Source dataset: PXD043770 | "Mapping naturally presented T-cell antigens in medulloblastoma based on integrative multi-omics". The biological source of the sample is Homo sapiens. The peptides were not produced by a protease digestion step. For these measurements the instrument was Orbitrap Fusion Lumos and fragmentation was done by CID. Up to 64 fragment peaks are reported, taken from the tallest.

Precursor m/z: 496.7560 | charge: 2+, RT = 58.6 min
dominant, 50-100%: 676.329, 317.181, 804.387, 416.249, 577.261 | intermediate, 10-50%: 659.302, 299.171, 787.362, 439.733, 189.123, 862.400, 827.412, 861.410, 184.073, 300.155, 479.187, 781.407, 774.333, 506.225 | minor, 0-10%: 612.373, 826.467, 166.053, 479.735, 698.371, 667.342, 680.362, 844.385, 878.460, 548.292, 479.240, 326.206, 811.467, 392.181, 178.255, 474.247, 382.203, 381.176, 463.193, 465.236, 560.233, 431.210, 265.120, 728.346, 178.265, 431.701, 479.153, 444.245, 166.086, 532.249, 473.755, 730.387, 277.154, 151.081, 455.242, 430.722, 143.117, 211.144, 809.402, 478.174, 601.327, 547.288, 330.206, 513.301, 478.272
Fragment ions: 189.123 y2 +GL, 317.181 y3 +Q, 416.249 y4 +V, 601.327 y6 +NA, 277.154 b2 +IY, 392.181 b3 +D, 506.225 b4 +N, 577.261 b5 +A, 676.329 b6 +V, 804.387 b7 +Q, 861.410 b8 +G, 299.171 y3-H2O, 300.155 y3-NH3, 862.400 y8-NH3, 560.233 b5-NH3, 659.302 b6-NH3, 787.362 b7-NH3, 844.385 b8-NH3
Putative peptide: IYDNAVQGL [high]
Chemical formula: C44H69N11O15 | Calculated monoisotopic mass: 991.4975 Da | Precursor error: -0.0 ppm | Explained intensity: 66% | Bonds covered: 7 of 8 | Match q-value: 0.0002 | Protein match: Leucine-rich repeat-containing protein 59 (LRRC59, Q96AG4) | Protein positions: 283-291 | Order not shown by the fragments: I1-Y2